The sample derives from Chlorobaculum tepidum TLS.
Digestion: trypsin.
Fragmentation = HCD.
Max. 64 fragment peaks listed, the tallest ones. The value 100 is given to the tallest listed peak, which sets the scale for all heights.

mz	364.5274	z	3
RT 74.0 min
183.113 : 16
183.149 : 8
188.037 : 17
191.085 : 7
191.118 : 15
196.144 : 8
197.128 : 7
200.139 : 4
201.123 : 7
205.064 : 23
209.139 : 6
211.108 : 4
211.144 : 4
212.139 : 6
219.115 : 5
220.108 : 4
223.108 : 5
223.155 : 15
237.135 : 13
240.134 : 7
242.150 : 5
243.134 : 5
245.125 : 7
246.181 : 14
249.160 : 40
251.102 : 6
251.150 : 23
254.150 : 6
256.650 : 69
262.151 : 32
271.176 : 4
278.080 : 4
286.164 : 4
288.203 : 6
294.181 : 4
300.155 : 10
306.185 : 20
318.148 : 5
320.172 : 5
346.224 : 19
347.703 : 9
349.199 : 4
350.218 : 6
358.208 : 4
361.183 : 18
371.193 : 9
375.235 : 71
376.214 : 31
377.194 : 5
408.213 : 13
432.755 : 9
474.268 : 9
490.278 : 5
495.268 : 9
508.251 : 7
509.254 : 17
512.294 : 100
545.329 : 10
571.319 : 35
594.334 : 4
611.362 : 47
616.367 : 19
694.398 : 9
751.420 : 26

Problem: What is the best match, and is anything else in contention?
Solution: YLGM[Oxidation]VHLSR [near certain]

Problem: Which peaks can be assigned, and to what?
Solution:
- 183.113: int LS-H2O
- 201.123: int LS
- 205.064: int GM[Oxidation]
- 209.139: int VH-CO
- 223.155: int HL-CO
- 237.135: int VH
- 245.125: y2-NH3+
- 249.160: a2+
- 251.150: int HL
- 256.650: y4++
- 262.151: y2+
- 306.185: y5++
- 318.148: int LGM[Oxidation]
- 350.218: int VHL
- 358.208: y3-NH3+
- 371.193: y6-NH3++
- 375.235: y3+
- 376.214: y7-CH4SO++
- 408.213: y7++
- 495.268: y4-NH3+
- 512.294: y4+
- 594.334: y5-NH3+
- 611.362: y5+
- 694.398: y6-CH4SO+
- 751.420: y7-CH4SO+

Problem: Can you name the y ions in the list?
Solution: y2, y3, y4, y5 and y7.

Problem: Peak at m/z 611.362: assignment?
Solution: m/z 611.362, ion y5+, the last 5 residues (VHLSR), charge 1+.

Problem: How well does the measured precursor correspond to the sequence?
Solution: Calculated m/z 364.5271 implies an error of +0.9 ppm.